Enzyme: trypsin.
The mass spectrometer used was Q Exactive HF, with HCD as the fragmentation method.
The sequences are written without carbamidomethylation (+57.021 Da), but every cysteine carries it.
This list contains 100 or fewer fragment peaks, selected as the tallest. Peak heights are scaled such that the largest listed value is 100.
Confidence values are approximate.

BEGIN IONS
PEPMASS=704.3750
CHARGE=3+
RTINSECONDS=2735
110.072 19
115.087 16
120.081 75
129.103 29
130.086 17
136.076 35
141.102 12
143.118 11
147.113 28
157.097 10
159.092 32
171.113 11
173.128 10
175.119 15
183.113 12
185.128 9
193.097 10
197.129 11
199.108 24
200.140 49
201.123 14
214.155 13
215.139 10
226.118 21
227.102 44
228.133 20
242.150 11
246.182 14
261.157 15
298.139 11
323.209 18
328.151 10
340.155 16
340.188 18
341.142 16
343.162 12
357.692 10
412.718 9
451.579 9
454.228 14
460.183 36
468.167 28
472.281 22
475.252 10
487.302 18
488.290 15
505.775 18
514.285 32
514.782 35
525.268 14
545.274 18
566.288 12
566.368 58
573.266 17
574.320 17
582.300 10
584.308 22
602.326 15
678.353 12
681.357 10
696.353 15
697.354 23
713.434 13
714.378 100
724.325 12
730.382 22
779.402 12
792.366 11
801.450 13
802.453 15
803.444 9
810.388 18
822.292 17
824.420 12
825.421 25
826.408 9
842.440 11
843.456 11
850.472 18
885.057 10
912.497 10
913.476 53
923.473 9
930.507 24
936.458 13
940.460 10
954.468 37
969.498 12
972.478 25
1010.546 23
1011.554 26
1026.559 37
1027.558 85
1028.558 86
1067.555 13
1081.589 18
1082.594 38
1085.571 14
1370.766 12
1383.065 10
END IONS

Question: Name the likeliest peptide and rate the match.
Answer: QIVGADPFGSILAQPENLNK (high)

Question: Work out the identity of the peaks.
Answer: 714.378: y6; 120.081: imm(F); 913.476: y8; 954.468: b10-H2O; 1026.559: y9; 129.103: y1-H2O; 147.113: y1; 825.421: y7-NH3; 972.478: b10; 697.354: y6-NH3; 584.308: b6; 228.133: int(VGA); 323.209: b3-H2O; 130.086: y1-NH3; 261.157: y2; 488.290: y4; 454.228: int(PENL); 1085.571: b11; 214.155: a2; 1067.555: b11-H2O; 824.420: y7-H2O; 343.162: int(VGAD); 566.288: b6-H2O; 842.440: y7; 242.150: b2; 357.692: y6 2+; 681.357: b7; 412.718: y7-H2O 2+

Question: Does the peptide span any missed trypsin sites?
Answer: None present.